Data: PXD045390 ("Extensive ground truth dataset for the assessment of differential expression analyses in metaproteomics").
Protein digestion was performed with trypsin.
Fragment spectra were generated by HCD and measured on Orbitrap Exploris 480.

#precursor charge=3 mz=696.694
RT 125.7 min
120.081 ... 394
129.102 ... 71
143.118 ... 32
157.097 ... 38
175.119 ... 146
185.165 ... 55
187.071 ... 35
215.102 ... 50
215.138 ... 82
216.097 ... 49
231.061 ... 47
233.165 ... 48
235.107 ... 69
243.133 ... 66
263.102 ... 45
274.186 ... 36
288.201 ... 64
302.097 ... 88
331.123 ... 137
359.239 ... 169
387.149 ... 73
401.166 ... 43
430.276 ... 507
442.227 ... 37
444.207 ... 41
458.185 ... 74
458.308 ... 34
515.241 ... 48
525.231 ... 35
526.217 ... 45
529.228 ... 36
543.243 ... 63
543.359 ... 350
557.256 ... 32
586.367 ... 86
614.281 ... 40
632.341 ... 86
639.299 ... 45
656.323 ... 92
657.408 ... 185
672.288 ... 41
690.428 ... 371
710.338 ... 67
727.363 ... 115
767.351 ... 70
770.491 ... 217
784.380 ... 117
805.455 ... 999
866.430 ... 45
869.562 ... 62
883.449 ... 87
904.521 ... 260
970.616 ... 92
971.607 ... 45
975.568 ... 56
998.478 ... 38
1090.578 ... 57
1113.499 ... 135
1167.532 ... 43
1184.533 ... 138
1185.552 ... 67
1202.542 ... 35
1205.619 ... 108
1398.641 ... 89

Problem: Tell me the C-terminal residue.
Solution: Arginine, symbol R.

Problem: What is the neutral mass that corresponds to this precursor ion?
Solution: Evaluating 3 × (m/z − 1.00728) gives 2087.060 Da.

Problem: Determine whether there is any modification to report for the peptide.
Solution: No, there is none to report.

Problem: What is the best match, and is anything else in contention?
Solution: IEGENLAGVDDAVDFIAALR
Reliability: 0.99
Competing matches: nothing close

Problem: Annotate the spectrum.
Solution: {"y1": 175.119, "y2": 288.201, "y3": 359.239, "y4": 430.276, "y5": 543.359, "y6": 690.428, "y7": 805.455, "y8": 904.521, "y9": 975.568, "y10": 1090.578, "y11": 1205.619, "b2": 243.133, "b5": 543.243, "b6": 656.323, "b7": 727.363, "b8": 784.380, "b9": 883.449, "b10": 998.478, "b11": 1113.499, "b12": 1184.533, "b14": 1398.641, "b5-H2O": 525.231, "b5-NH3": 526.217, "b6-NH3": 639.299, "b7-NH3": 710.338, "b8-NH3": 767.351, "b9-NH3": 866.430, "a2": 215.138, "int. GV-CO": 129.102, "int. GV": 157.097, "int. EG": 187.071, "int. VD": 215.102, "int. DD": 231.061, "int. DF-CO": 235.107, "int. DF": 263.102, "int. DDA": 302.097, "int. GVDD": 387.149, "int. VDDA": 401.166, "imm(F)": 120.081}
Probable second peptide in the scan: TNDIAGDGTTTATVLAQAIVR (3+), giving b2 216.097, y2 274.186, b3 331.123, b4 444.207, y4 458.308, b5 515.241, y5 586.367, y7 770.491